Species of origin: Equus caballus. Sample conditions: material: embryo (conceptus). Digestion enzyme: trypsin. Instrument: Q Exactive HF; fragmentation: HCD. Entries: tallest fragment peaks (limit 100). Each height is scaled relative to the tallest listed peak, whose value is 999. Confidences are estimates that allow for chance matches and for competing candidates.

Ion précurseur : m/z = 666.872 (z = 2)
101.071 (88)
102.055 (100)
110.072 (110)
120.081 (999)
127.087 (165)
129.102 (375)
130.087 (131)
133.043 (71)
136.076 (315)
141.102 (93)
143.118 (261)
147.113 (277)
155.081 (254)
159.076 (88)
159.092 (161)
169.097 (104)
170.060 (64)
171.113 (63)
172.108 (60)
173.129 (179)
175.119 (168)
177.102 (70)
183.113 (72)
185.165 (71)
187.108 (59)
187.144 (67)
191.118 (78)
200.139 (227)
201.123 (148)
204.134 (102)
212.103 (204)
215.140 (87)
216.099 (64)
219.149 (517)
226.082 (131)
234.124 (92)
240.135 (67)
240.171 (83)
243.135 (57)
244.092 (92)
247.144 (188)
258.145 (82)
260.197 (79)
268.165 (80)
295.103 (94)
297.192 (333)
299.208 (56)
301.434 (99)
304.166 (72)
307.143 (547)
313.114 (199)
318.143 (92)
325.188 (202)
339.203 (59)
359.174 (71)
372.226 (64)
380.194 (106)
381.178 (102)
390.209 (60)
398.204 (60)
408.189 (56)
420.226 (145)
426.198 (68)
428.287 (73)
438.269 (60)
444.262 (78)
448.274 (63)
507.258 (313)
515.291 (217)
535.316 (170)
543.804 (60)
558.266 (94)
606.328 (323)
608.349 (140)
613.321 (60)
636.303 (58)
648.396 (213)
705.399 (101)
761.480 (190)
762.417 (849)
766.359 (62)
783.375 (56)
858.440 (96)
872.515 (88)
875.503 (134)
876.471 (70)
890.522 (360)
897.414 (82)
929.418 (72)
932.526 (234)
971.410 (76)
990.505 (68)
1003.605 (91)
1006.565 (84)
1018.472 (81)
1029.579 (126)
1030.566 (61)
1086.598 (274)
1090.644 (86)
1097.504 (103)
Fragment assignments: imm F at 120.08 | y(1)-H2O at 129.10 | y(1)-NH3 at 130.09 | imm C(cam) at 133.04 | y(1) at 147.11 | internal GPG at 212.10 | a(2) at 219.15 | b(2) at 247.14 | internal PGI at 268.17 | b(3) at 304.17 | y(2) at 307.14 | internal GPGI at 325.19 | internal FGPG at 359.17 | y(3) at 420.23 | y(4) at 507.26 | y(10) 2+ at 515.29 | y(11) 2+ at 543.80 | y(5) at 606.33 | y(6) at 705.40 | y(7) at 762.42 | y(8) at 875.50 | y(9) at 932.53 | y(10) at 1029.58 | y(11) at 1086.60
Proposed peptides: {"VFGPGIGVVSIC[+57.0215]K": 0.99}
PTMs: carbamidomethylation on C12
Matched intensity: 44%
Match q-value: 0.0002
Protein match: Bile acid-CoA:amino acid N-acyltransferase (BAAT, F7CVD9)
Organism: Equus caballus
Order not shown by the fragments: V1-F2
Likely interfering peptide: ENSIEILSSTIK/2 at m/z 667.37, with b(2) at 244.09 | y(2) at 260.20 | y(4) at 448.27 | y(6) at 648.40 | y(7) at 761.48 | y(8) at 890.52 | y(9) at 1003.61 | y(10) at 1090.64